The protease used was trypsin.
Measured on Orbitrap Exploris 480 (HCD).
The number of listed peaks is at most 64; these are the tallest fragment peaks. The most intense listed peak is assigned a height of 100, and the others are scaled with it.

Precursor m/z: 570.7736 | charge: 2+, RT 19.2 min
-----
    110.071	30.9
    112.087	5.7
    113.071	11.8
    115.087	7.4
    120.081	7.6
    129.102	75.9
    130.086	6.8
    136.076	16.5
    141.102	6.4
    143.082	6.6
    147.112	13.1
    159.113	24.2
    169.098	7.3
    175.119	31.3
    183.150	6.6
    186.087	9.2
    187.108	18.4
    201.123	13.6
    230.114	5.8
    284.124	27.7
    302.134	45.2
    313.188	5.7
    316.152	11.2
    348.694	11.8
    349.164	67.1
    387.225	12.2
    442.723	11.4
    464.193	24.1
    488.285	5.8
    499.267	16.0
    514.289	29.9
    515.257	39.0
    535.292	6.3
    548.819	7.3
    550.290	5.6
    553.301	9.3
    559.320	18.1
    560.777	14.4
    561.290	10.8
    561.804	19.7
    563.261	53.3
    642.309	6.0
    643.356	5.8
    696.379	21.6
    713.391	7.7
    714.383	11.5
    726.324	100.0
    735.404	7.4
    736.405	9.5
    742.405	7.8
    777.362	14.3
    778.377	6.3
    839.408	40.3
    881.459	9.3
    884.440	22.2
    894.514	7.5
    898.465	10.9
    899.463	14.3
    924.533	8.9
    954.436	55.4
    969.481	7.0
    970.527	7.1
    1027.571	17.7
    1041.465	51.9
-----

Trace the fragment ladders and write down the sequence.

The precursor, m/z 570.7736 with charge state 2+, has neutral mass 1139.533 Da.

For the y series, read from the C-terminus and start from water plus a proton (19.018):
y1 175.119: +156.101 = R
y ion 349.164: +174.045 = perhaps A + C, or S + S (order unknown)
y ion 464.193: +115.029 = D
y ion 563.261: +99.068 = V
y ion 726.324: +163.063 = Y
y ion 839.408: +113.084 = L/I
y ion 954.436: +115.028 = D
y ion 1041.465: +87.029 = S
Remainder from the last y ion to MH+: 99.07 = V

b ladder from the N-terminus, baseline proton = 1.007:
b2 187.108: +186.101 = perhaps S + V (order unknown)
b3 302.134: +115.026 = D

These singly charged ions give only part of the sequence: VSDLYVD<gap 174.045>R. Leu and Ile weigh the same, so both are written L.

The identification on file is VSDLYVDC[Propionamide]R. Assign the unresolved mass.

- C[Propionamide]: calculated 174.046, observed 174.045
Whole peptide: calculated 1139.528 Da, measured 1139.533.

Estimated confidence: 90%
Assigned peaks: 175.119: y1, 349.164: y2, 464.193: y3, 563.261: y4, 726.324: y5, 839.408: y6, 954.436: y7, 1041.465: y8, 187.108: b2, 302.134: b3, 169.098: b2-H2O, 284.124: b3-H2O, 159.113: a2, 316.152: int SDL, 112.087: immonium R-NH3, 136.076: immonium Y